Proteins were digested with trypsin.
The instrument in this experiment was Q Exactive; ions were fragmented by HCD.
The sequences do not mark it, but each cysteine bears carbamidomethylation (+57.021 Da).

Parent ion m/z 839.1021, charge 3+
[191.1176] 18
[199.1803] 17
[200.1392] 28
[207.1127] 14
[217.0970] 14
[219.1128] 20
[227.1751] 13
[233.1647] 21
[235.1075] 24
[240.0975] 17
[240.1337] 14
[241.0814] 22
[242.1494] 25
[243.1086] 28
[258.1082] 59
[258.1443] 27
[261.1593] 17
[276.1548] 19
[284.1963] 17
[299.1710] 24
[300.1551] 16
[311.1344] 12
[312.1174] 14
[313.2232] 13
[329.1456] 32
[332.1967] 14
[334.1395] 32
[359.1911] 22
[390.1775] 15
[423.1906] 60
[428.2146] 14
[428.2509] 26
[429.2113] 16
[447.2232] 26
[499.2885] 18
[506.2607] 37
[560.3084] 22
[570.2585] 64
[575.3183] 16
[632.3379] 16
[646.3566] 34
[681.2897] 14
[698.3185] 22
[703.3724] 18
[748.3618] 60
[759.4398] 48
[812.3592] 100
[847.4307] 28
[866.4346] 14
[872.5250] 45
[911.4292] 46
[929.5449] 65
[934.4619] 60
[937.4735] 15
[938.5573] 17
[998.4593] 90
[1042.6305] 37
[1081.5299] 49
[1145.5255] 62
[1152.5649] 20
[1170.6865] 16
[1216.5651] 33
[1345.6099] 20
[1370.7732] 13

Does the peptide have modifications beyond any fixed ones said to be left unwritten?
Yes, this peptide has oxidation on M20.

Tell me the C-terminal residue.
It is lysine (K).

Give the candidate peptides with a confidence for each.
AKLDAFLLGLQEAFSVNQFM[Oxidation]EK, 99%

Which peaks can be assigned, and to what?
y(6)+: 812.3592
y(8)+: 998.4593
b(9)+: 929.5449
y(4)+: 570.2585
y(9)+: 1145.5255
y(8)-CH4SO+: 934.4619
y(3)+: 423.1906
y(6)-CH4SO+: 748.3618
internal-QE: 258.1082
y(9)-CH4SO+: 1081.5299
b(7)+: 759.4398
y(7)+: 911.4292
b(8)+: 872.5250
y(4)-CH4SO+: 506.2607
b(10)+: 1042.6305
b(6)+: 646.3566
y(10)+: 1216.5651
internal-QEA: 329.1456
internal-DAF: 334.1395
internal-NQ: 243.1086
y(7)-CH4SO+: 847.4307
b(2)+: 200.1392
y(2)-H2O+: 258.1443
b(4)+: 428.2509
internal-LDAF: 447.2232
internal-LQ: 242.1494
internal-FS: 235.1075
internal-GLQ: 299.1710
y(3)-CH4SO+: 359.1911
y(5)+: 698.3185
internal-FL-CO: 233.1647
y(11)+: 1345.6099
internal-AF: 219.1128
y(10)-CH4SO+: 1152.5649
y(2)+: 276.1548
b(5)+: 499.2885
internal-AF-CO: 191.1176
internal-LLG: 284.1963
internal-QE-H2O: 240.0975
internal-FL: 261.1593
internal-LL-CO: 199.1803
internal-SVNQ: 429.2113
b(11)+: 1170.6865
internal-LDA: 300.1551
internal-NQF: 390.1775
internal-FS-CO: 207.1127
internal-GLQE: 428.2146
internal-AFL: 332.1967
y(5)-NH3+: 681.2897
internal-FS-H2O: 217.0970
b(3)+: 313.2232
b(13)+: 1370.7732
internal-LL: 227.1751
internal-QEA-H2O: 311.1344
Further peaks fit a co-eluting peptide: NDGALGVITDFTDIM[Oxidation]AYAGNTAAAK, charge 3, m/z 839.40; its peaks: y(6)+ 575.3183, y(7)+ 632.3379, y(8)+ 703.3724, y(9)+ 866.4346, y(10)+ 937.4735